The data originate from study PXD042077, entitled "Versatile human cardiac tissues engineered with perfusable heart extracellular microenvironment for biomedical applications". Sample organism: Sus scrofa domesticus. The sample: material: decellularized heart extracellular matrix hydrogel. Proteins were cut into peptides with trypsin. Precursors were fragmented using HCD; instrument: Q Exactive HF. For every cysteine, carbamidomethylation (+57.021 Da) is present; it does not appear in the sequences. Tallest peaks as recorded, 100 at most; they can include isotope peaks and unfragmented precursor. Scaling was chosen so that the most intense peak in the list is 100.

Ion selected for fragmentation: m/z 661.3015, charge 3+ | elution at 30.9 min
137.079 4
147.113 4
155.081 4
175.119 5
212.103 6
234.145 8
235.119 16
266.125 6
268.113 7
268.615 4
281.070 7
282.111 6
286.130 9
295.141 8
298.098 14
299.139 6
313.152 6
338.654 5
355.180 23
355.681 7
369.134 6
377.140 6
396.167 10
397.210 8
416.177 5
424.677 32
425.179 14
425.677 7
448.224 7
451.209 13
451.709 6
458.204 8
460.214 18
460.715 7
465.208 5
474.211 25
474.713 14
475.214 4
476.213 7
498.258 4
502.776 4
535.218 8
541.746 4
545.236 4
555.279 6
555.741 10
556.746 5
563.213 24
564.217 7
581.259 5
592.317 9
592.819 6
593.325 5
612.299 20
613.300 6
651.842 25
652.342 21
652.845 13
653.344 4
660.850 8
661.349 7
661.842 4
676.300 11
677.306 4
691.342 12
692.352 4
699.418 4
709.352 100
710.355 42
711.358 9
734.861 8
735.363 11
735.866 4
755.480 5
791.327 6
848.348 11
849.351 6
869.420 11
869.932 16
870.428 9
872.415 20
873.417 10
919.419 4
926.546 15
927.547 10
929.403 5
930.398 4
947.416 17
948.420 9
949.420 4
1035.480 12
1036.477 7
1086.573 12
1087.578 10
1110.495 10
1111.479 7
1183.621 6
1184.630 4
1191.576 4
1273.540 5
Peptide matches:
  CHAGHLN[Deamidated]GVYYPGGTYSK (prob. 99%)
Mods: deamidation on N7
Formula: C88H124N24O27S
Monoisotopic mass: 1980.8788 Da
Backbone bonds with an ion: 15 of 17
Source protein: Fibrinogen gamma chain (FGG, A0A8D1JIK3)
Organism: Sus scrofa
Ions assigned: y1 (147.113), internal PG (155.081), internal PGG (212.103), y2 (234.145), internal HAG (266.125), b5^2 (282.111), b2 (298.098), internal PGGT (313.152), b6^2 (338.654), y7^2 (355.180), y7^2 isotope (355.681), b3 (369.134), b7^2 (396.167), y3 (397.210), b8^2 (424.677), b8^2 isotope (425.179), b8^2 2nd isotope (425.677), b9-H2O^2 (465.208), b9^2 (474.211), b9^2 isotope (474.713), b9^2 2nd isotope (475.214), internal PGGTY (476.213), y4 (498.258), a5 (535.218), y5 (555.279), b10^2 (555.741), b5 (563.213), b5 isotope (564.217), y6 (612.299), y6 isotope (613.300), b6 (676.300), b6 isotope (677.306), y7-H2O (691.342), y7-H2O isotope (692.352), y7 (709.352), y7 isotope (710.355), y7 2nd isotope (711.358), b7 (791.327), b8 (848.348), b8 isotope (849.351), y8 (872.415), y8 isotope (873.417), a9 (919.419), b9-H2O (929.403), b9-H2O isotope (930.398), b9 (947.416), b9 isotope (948.420), b9 2nd isotope (949.420), y9 (1035.480), y9 isotope (1036.477), y11 (1191.576), b11 (1273.540)